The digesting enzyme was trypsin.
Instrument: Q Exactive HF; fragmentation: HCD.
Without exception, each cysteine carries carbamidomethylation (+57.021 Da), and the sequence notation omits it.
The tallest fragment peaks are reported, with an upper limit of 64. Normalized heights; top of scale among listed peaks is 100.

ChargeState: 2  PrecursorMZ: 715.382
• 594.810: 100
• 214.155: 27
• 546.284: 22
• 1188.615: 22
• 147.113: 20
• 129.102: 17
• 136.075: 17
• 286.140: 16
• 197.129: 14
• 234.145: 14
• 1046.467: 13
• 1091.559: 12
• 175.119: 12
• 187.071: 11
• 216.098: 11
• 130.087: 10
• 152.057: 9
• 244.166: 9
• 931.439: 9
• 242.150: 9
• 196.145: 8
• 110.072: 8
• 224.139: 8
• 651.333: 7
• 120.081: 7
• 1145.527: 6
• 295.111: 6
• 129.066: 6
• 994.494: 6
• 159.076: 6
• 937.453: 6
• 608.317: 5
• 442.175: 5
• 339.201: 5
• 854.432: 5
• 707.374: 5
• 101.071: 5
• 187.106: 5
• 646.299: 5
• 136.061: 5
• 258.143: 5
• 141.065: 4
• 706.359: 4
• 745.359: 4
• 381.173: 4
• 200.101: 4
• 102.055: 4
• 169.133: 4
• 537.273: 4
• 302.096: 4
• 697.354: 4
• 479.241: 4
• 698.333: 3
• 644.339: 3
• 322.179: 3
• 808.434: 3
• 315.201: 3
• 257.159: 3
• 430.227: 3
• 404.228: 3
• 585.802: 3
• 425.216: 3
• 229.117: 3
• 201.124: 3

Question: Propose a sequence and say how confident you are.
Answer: QLPPGETVTSSVSK (very high)

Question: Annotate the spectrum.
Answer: 594.810 [y12^2+]; 214.155 [a2]; 546.284 [y11^2+]; 1188.615 [y12]; 147.113 [y1]; 129.102 [y1-18]; 234.145 [y2]; 1091.559 [y11]; 187.071 [int GE]; 130.087 [y1-17]; 242.150 [b2]; 224.139 [b2-18]; 159.076 [int GE-28]; 339.201 [b3]; 101.071 [a1]; 187.106 [int SV]; 102.055 [Imm-E]; 537.273 [y11-18^2+]; 322.179 [b3-17]; 808.434 [y8]; 315.201 [y3-18]; 585.802 [y12-18^2+]; 201.124 [int TV]

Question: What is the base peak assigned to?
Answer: Peak at m/z 594.810, assigned y12^2+: the last 12 residues (PPGETVTSSVSK), charge 2+.